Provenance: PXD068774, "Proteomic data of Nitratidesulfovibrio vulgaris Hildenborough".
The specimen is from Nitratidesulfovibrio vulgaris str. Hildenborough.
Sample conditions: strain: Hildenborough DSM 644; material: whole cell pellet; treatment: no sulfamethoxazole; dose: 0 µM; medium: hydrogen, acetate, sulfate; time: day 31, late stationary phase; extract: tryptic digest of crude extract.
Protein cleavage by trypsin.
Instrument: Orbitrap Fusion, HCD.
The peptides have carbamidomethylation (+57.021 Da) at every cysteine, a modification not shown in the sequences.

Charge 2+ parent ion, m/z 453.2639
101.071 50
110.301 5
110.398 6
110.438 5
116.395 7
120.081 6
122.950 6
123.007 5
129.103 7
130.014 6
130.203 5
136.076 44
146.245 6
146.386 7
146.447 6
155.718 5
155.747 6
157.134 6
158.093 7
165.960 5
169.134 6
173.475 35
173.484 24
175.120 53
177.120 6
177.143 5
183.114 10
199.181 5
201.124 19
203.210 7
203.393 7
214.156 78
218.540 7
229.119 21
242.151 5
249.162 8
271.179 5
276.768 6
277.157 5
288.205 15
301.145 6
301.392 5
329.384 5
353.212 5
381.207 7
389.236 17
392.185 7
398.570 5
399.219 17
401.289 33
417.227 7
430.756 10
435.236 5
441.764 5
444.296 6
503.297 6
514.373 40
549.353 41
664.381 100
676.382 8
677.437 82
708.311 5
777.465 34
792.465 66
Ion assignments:
120.081,F immonium
129.103,y(1)-H2O
214.156,a(3)
242.151,b(3)
549.353,y(4)
664.381,y(5)
Top hit: GLADVFRK (0.45) or GALDVFRK (0.20)
Probably mixed in: LDYLLLR (2+, m/z 453.28): y(1) 175.120, b(2) 229.119, y(2) 288.205, b(3) 392.185, y(3) 401.289, y(4) 514.373, y(5) 677.437, y(6) 792.465